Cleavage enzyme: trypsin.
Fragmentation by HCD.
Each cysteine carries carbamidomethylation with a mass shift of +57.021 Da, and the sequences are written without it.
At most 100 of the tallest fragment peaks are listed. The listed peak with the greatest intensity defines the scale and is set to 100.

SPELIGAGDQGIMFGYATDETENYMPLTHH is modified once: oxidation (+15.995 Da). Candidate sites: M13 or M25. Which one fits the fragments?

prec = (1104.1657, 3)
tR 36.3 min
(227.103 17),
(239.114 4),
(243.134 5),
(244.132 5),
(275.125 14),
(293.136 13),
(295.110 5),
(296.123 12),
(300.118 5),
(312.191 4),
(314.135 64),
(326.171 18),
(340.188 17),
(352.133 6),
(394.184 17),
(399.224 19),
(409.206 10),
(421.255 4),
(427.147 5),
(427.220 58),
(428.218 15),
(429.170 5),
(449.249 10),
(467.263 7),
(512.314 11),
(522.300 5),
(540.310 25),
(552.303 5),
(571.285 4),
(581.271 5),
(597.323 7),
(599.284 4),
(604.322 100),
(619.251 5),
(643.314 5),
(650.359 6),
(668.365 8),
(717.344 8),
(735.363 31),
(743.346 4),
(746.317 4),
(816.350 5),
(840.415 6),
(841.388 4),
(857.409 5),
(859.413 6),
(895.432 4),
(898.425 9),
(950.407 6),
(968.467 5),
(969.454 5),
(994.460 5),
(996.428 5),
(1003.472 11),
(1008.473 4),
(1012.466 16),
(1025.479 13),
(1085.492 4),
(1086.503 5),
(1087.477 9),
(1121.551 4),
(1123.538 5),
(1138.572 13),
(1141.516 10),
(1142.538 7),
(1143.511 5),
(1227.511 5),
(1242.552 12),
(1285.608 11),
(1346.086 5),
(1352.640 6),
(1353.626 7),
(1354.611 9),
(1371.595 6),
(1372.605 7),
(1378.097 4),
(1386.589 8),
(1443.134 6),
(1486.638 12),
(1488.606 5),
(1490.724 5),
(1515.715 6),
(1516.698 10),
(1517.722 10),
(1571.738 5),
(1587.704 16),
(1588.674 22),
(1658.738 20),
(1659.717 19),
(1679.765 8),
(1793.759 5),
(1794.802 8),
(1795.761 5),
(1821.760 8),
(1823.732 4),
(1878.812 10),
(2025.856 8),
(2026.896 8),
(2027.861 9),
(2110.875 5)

M13 bears the modification, and the peptide is SPELIGAGDQGIM[Oxidation]FGYATDETENYMPLTHH. Compatible with y(6) at 735.363, y(13) at 1587.704 and y(14) at 1658.738: M13. Not compatible: M25.

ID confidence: high, 99%
What each peak is: 227.10 is internal PE | 239.11 is internal TH | 243.13 is internal EL | 275.13 is y(2)-H2O | 293.14 is y(2) | 295.11 is internal M[Oxidation]F | 296.12 is b(3)-H2O | 312.19 is internal PLT | 314.14 is b(3) | 340.19 is internal PEL | 352.13 is internal M[Oxidation]FG | 394.18 is y(3) | 399.22 is a(4) | 409.21 is b(4)-H2O | 427.22 is b(4) | 449.25 is internal PLTH | 522.30 is b(5)-H2O | 540.31 is b(5) | 597.32 is b(6) | 604.32 is y(5) | 650.36 is b(7)-H2O | 668.37 is b(7) | 717.34 is y(6)-H2O | 735.36 is y(6) | 840.42 is b(9) | 898.43 is y(7) | 968.47 is b(10) | 994.46 is y(8)-H2O | 1008.47 is b(11)-NH3 | 1012.47 is y(8) | 1025.48 is b(11) | 1121.55 is b(12)-NH3 | 1138.57 is b(12) | 1141.52 is y(9) | 1143.51 is y(19)++ | 1227.51 is y(21)-NH3++ | 1242.55 is y(10) | 1285.61 is b(13) | 1371.60 is y(11) | 1372.61 is y(11) isotope | 1486.64 is y(12) | 1587.70 is y(13) | 1658.74 is y(14) | 1821.76 is y(15) | 1878.81 is y(16) | 2025.86 is y(17)